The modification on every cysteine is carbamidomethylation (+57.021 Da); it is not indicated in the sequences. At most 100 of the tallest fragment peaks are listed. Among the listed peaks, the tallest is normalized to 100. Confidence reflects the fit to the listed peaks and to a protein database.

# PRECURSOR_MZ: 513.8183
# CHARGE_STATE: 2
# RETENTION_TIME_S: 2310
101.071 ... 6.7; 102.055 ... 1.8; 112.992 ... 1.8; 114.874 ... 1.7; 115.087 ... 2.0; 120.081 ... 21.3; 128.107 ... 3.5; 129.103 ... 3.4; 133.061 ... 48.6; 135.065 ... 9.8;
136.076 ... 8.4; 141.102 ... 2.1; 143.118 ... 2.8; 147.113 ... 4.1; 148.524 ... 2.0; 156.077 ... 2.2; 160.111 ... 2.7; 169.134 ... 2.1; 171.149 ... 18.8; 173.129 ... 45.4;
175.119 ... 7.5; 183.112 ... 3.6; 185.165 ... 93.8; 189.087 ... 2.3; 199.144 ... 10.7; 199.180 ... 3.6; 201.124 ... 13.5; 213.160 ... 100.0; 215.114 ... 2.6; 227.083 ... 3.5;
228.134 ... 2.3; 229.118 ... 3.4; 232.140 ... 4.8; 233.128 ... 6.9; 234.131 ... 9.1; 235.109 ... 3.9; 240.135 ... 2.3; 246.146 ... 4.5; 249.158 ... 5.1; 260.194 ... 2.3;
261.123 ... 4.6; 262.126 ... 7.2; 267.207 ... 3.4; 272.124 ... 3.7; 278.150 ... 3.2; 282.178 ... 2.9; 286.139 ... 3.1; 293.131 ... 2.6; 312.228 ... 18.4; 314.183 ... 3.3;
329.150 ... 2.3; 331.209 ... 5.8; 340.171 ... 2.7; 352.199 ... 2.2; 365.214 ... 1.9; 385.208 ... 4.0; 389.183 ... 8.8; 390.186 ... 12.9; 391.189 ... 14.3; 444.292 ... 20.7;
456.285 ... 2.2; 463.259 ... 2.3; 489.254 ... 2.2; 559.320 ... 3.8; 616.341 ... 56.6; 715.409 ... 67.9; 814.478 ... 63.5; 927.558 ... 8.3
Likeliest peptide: VLVVGDIVGR (99%)
PTMs: none
Molecular formula: C46H83N13O13
Explained intensity: 63%
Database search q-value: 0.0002
Observed mass: 1025.622 Da
Identified fragments:
171.149: internal-VV-CO
175.119: y1
185.165: a2
199.144: internal-VV
201.124: internal-DI-CO
213.160: b2
215.114: y2-NH3
229.118: internal-DI
232.140: y2
272.124: internal-VGD
286.139: internal-GDI
312.228: b3
314.183: y3-NH3
331.209: y3
385.208: internal-VGDI
444.292: y4
559.320: y5
616.341: y6
715.409: y7
814.478: y8
927.558: y9

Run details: The proteins were cleaved with trypsin. Acquisition details: instrument Q Exactive HF, fragmentation HCD.